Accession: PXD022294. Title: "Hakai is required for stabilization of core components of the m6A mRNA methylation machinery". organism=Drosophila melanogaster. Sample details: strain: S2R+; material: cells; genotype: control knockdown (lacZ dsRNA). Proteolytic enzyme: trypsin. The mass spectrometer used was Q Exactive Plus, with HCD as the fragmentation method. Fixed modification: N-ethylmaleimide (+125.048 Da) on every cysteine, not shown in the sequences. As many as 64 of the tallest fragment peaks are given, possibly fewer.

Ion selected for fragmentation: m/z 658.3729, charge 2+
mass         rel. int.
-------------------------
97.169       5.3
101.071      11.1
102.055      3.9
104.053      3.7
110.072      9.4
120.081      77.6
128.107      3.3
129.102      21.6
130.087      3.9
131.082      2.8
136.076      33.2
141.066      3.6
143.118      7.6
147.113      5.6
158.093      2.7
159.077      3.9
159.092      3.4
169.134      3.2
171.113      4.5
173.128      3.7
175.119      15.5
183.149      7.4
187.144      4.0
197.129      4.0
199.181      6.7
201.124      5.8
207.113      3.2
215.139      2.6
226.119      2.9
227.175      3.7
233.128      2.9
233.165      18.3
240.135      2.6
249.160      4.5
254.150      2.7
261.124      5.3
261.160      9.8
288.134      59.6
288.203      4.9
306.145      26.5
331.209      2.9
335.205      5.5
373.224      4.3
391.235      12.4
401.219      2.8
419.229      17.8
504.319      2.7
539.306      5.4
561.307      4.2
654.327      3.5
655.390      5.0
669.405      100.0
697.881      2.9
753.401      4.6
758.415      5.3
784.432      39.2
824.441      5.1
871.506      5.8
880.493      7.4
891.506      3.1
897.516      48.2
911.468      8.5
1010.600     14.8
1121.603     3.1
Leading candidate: GTFIIDPNGILR
ID confidence: almost certain
Alternative assignments: nothing close
Monoisotopic mass: 1314.7296 Da; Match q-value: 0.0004; Protein match: Thioredoxin-dependent peroxide reductase, mitochondrial (Prx3, Q9VEJ0); Precursor neutral mass: 1314.731 Da
Peaks accounted for: 120.081 is immonium F; 131.082 is a(2); 141.066 is b(2)-H2O; 143.118 is internal-GI-CO; 158.093 is y(1)-NH3; 159.077 is b(2); 171.113 is internal-GI; 175.119 is y(1); 199.181 is internal-II-CO; 227.175 is internal-II; 233.165 is internal-FI-CO; 261.160 is internal-FI; 288.134 is b(3)-H2O; 288.203 is y(2); 306.145 is b(3); 335.205 is y(6)++; 391.235 is a(4); 401.219 is b(4)-H2O; 419.229 is b(4); 669.405 is y(6); 784.432 is y(7); 880.493 is y(8)-NH3; 897.516 is y(8); 1010.600 is y(9)